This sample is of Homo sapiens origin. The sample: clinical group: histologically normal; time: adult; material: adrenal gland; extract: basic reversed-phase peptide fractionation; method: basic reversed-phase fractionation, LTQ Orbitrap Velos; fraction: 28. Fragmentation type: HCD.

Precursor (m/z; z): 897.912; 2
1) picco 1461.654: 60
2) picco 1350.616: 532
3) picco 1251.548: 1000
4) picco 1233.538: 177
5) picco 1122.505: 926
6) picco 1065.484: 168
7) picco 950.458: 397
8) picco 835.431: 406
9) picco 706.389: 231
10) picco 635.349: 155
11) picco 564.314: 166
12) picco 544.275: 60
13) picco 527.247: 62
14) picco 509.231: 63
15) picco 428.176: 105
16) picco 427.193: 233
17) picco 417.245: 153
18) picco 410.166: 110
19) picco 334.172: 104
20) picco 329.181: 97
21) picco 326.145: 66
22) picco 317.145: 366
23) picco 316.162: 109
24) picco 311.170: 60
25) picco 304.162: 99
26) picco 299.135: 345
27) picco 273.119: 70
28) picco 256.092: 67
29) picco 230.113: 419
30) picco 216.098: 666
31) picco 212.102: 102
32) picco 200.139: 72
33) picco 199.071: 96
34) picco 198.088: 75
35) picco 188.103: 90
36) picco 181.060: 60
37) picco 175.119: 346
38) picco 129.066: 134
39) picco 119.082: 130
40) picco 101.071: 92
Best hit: TNTQVEGDDEAAFLER
Estimated confidence: secure, 99%
Elemental formula: C74H115N21O31
Protein: Caldesmon (CALD1, Q05682)
Residues: 84-99
Annotation:
1) picco 1461.654: 60 = y13-NH3+
2) picco 1350.616: 532 = y12+
3) picco 1251.548: 1000 = y11+
4) picco 1233.538: 177 = y11-H2O+
5) picco 1122.505: 926 = y10+
6) picco 1065.484: 168 = y9+
7) picco 950.458: 397 = y8+
8) picco 835.431: 406 = y7+
9) picco 706.389: 231 = y6+
10) picco 635.349: 155 = y5+
11) picco 564.314: 166 = y4+
12) picco 544.275: 60 = b5+
13) picco 527.247: 62 = b5-NH3+
14) picco 509.231: 63 = none
15) picco 428.176: 105 = b4-NH3+
16) picco 427.193: 233 = b4-H2O+
17) picco 417.245: 153 = y3+
18) picco 410.166: 110 = none
19) picco 334.172: 104 = none
20) picco 329.181: 97 = internal TQV
21) picco 326.145: 66 = none
22) picco 317.145: 366 = b3+
23) picco 316.162: 109 = none
24) picco 311.170: 60 = internal TQV-H2O
25) picco 304.162: 99 = y2+
26) picco 299.135: 345 = b3-H2O+
27) picco 273.119: 70 = none
28) picco 256.092: 67 = none
29) picco 230.113: 419 = internal TQ
30) picco 216.098: 666 = b2+
31) picco 212.102: 102 = internal TQ-H2O
32) picco 200.139: 72 = none
33) picco 199.071: 96 = b2-NH3+
34) picco 198.088: 75 = b2-H2O+
35) picco 188.103: 90 = a2+
36) picco 181.060: 60 = none
37) picco 175.119: 346 = y1+
38) picco 129.066: 134 = none
39) picco 119.082: 130 = none
40) picco 101.071: 92 = immonium Q